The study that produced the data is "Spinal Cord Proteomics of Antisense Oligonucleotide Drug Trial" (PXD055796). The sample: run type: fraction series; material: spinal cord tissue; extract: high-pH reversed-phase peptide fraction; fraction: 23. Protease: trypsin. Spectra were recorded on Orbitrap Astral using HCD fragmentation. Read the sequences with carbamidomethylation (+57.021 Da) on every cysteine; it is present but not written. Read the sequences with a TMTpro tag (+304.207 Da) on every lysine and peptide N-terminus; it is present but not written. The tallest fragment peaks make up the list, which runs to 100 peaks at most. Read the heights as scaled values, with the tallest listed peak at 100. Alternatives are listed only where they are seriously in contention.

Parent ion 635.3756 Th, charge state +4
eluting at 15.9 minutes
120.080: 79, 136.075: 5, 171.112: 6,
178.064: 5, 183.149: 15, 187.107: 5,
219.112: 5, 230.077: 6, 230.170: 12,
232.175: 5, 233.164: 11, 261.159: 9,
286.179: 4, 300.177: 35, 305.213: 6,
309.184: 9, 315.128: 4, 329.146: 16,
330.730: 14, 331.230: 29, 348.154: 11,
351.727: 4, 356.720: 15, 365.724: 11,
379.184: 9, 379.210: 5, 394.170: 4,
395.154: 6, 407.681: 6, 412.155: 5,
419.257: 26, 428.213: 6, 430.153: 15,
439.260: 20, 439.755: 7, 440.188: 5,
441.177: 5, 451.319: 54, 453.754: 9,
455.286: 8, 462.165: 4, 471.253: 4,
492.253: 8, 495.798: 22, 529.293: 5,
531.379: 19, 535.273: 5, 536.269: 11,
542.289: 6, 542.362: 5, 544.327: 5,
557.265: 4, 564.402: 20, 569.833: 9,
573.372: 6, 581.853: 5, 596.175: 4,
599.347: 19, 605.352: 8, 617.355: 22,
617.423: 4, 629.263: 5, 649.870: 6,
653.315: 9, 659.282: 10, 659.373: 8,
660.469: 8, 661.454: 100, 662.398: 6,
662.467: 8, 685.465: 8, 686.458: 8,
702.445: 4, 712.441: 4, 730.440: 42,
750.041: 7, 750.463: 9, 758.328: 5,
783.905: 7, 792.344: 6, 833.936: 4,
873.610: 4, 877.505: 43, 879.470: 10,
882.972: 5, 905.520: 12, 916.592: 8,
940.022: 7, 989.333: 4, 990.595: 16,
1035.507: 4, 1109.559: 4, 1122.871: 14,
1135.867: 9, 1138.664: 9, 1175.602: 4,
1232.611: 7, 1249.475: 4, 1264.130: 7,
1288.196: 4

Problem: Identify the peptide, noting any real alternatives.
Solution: NPTLFIFAENDVVIPLK
Est. probability: 99%

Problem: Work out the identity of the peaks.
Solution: 120.08 Imm-F, 305.21 tag ion, 315.13 int AEN, 329.15 int NDV, 331.23 y3(2+), 348.15 int FAE, 419.26 b1, 428.21 int NDVV, 430.15 int AEND, 451.32 y1, 564.40 y2, 599.35 b3-H2O, 617.36 b3, 661.45 y3, 702.45 a4, 730.44 b4, 873.61 y5, 877.51 b5, 990.60 b6

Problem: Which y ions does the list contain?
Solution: y1, y2, y3 and y5.

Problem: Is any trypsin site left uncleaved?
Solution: None present.